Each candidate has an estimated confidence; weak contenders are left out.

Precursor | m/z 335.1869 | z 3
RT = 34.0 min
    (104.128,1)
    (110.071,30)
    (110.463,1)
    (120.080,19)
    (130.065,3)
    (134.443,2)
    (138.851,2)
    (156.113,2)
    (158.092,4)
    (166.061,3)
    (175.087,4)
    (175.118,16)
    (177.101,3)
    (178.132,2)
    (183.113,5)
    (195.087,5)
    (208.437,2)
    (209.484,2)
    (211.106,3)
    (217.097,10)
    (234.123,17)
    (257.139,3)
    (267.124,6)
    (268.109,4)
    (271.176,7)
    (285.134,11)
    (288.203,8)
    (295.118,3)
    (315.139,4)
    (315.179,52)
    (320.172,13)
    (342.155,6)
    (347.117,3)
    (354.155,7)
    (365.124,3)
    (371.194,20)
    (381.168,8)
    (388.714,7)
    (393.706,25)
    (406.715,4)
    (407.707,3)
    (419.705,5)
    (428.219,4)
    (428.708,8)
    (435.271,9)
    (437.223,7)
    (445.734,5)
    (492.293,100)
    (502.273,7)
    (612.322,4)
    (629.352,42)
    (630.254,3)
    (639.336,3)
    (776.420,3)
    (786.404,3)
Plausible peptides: {"LNFHGFLR": "secure"}
PTMs: none; Chemical formula: C48H70N14O10; Theoretical neutral mass: 1002.5399 Da; Precursor mass error: -1.1 ppm; Intensity explained: 64%; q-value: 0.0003; From protein: Uncharacterized protein (FEAC_09110, A0A0D8FW20); Location: 235-242; Observed mass: 1002.539 Da; Residues the ladder does not order: none
Peaks accounted for:
* 492.293 = y4
* 315.179 = y5^2+
* 629.352 = y5
* 110.071 = immonium H
* 120.080 = immonium F
* 175.118 = y1
* 285.134 = internal FH
* 435.271 = y3
* 288.203 = y2
* 271.176 = y2-17
* 388.714 = y6^2+
* 437.223 = y7-17^2+
* 342.155 = internal FHG
* 445.734 = y7^2+
* 195.087 = internal HG
* 158.092 = y1-17
* 612.322 = y5-17
* 776.420 = y6
* 211.106 = b2-17
* 257.139 = internal FH-28

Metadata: Sampled organism(s): Ferrimicrobium acidiphilum DSM 19497. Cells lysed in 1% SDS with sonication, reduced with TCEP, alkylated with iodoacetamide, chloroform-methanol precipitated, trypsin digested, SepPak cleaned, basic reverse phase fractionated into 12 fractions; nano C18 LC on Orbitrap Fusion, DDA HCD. The sample: strain: DSM 19497; material: cells. The peptides come from proteins digested with trypsin. Instrument and fragmentation method: Orbitrap Fusion, HCD.